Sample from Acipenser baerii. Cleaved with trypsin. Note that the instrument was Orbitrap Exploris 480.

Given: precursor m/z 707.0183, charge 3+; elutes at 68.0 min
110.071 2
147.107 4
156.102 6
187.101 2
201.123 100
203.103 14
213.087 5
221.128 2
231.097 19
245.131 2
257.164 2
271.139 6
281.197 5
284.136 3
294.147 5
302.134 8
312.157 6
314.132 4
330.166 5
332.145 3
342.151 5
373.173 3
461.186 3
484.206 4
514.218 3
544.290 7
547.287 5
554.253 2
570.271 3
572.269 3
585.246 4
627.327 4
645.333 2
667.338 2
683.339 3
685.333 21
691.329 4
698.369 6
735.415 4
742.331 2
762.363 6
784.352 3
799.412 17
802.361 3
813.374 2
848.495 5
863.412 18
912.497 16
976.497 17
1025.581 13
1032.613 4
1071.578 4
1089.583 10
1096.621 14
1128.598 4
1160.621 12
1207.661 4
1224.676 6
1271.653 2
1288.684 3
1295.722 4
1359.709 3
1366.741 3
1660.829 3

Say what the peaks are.
294.147 [y2 +M(+15.99)K], 544.290 [y4 +HL], 691.329 [y5 +M(+15.99)], 762.363 [y6 +A], 863.412 [y7 +T], 976.497 [y8 +L], 1089.583 [y9 +L], 1160.621 [y10 +A], 1288.684 [y11 +Q], 1359.709 [y12 +A], 1660.829 [y15 +TEA], 330.166 [b3 +DIT], 627.327 [y5-CH4SO], 698.369 [y6-CH4SO], 373.173 [y6-NH3^2], 799.412 [y7-CH4SO], 912.497 [y8-CH4SO], 1025.581 [y9-CH4SO], 1071.578 [y9-H2O], 1096.621 [y10-CH4SO], 1224.676 [y11-CH4SO], 1271.653 [y11-NH3], 1295.722 [y12-CH4SO], 312.157 [b3-H2O], 742.331 [b7-H2O], 813.374 [b8-H2O], 201.123 [a2], 203.103 [internal TE-CO], 213.087 [internal TE-H2O], 231.097 [internal TE], 271.139 [internal AAQ], 302.134 [internal TEA], 314.132 [internal TET-H2O], 332.145 [internal TET], 461.186 [internal TETE], 110.071 [imm(H)]

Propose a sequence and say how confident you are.
DITETEAAQALLTAM(+15.99)HLM(+15.99)K
Reliability: 99%

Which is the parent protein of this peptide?
Guanylate cyclase (EOD39_8564, A0A662YZ26, Acipenser ruthenus), residues 1670 to 1688 (other genes whose proteins hold it: 2).

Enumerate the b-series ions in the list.
b3.

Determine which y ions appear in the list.
y2, y4, y5, y6, y7, y8, y9, y10, y11, y12 and y15.

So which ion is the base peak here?
The peak at m/z 201.123 is a2: the first 2 residues (DI), charge 1+, minus CO.